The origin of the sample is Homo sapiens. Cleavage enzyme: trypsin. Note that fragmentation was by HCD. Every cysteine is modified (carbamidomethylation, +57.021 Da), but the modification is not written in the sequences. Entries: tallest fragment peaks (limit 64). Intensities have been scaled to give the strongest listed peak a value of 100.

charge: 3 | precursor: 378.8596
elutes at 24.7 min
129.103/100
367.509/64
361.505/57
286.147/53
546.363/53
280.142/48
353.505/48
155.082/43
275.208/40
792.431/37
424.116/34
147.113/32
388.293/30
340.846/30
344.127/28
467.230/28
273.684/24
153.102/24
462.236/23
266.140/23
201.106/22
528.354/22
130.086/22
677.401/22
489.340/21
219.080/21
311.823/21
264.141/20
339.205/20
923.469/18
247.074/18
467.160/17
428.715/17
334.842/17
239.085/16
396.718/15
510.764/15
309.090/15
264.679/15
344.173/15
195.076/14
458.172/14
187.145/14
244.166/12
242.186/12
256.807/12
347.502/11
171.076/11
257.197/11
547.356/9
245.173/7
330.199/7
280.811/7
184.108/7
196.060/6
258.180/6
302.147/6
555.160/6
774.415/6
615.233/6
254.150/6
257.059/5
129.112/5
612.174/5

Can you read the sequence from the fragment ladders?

The neutral mass is 1133.557 Da for the 3+ precursor at m/z 378.8596.

Take water plus a proton (19.018) as the start and read the y series from the C-terminus:
y1 147.113: +128.095 = K
y2 275.208: +128.095 = K
y3 388.293: +113.085 = L/I
y4 489.340: +101.047 = T
y5 546.363: +57.023 = G
y6 677.401: +131.038 = M
y7 792.431: +115.030 = D
y8 923.469: +131.038 = M
Step from the final y ion to the whole peptide (MH+): 211.10 = maybe N + P; order not shown

That gives {211.10}MDMGTLKK; these steps do not settle the rest. Read L as L or I.

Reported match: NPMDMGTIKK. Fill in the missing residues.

The gap of 211.10 is NP, calculated 211.096.
Total: 1133.557 Da calculated, 1133.557 Da from the precursor.

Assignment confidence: almost certain
Identified fragments:
129.103 → y1-H2O
130.086 → y1-NH3
147.113 → y1
184.108 → a2
195.076 → b2-NH3
245.173 → y4++
257.197 → y2-H2O
258.180 → y2-NH3
264.679 → y5-H2O++
273.684 → y5++
275.208 → y2
330.199 → y6-H2O++
339.205 → y6++
340.846 → y9+++
344.127 → int. PMD
388.293 → y3
396.718 → y7++
458.172 → b4
462.236 → y8++
489.340 → y4
510.764 → y9++
528.354 → y5-H2O
546.363 → y5
677.401 → y6
774.415 → y7-H2O
792.431 → y7
923.469 → y8